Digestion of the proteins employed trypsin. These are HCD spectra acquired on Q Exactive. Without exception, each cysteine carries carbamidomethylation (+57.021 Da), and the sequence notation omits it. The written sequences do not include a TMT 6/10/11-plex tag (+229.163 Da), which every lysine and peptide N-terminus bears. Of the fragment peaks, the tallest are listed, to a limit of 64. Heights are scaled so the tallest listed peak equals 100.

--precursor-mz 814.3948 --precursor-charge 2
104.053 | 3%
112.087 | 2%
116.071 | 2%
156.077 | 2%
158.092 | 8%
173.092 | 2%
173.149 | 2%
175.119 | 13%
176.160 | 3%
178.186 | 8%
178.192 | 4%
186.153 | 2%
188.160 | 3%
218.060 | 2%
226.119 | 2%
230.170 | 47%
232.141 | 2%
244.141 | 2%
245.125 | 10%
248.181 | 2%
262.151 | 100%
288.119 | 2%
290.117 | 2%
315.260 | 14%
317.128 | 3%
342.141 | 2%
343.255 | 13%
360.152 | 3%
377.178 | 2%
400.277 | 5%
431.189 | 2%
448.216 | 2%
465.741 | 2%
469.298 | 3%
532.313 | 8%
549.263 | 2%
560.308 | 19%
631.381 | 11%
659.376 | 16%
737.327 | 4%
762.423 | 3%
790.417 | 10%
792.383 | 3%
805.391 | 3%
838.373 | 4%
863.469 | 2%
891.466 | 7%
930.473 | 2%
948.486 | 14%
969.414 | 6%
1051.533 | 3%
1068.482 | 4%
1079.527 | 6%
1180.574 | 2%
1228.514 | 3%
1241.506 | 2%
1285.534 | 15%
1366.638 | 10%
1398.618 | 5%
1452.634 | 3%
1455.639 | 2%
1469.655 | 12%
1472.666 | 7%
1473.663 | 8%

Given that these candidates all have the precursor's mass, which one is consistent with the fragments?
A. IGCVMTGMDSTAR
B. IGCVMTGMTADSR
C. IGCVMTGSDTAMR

B, peptide IGCVMTGMTADSR. Per candidate, the matched b and y ions number 16 for A, 21 for B and 14 for C.

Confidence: 0.99
Peak identities: {"104.053": "imm(M)", "112.087": "imm(R-NH3)", "158.092": "y1-NH3", "173.092": "int(TA)", "175.119": "y1", "218.060": "int(GC)", "230.170": "tag ion", "244.141": "y2-H2O", "245.125": "y2-NH3", "262.151": "y2", "288.119": "int(TAD)", "290.117": "int(MTG)", "315.260": "a1", "317.128": "int(GCV)", "343.255": "b1", "360.152": "y3-NH3", "377.178": "y3", "400.277": "b2", "431.189": "y4-NH3", "448.216": "y4", "532.313": "a3", "549.263": "y5", "560.308": "b3", "631.381": "a4", "659.376": "b4", "737.327": "y7", "762.423": "a5", "790.417": "b5", "805.391": "prec-H2O++", "838.373": "y8", "863.469": "a6", "891.466": "b6", "930.473": "b7-H2O", "948.486": "b7", "969.414": "y9", "1051.533": "a8", "1068.482": "y10", "1079.527": "b8", "1180.574": "b9", "1228.514": "y11", "1285.534": "y12", "1366.638": "b11"}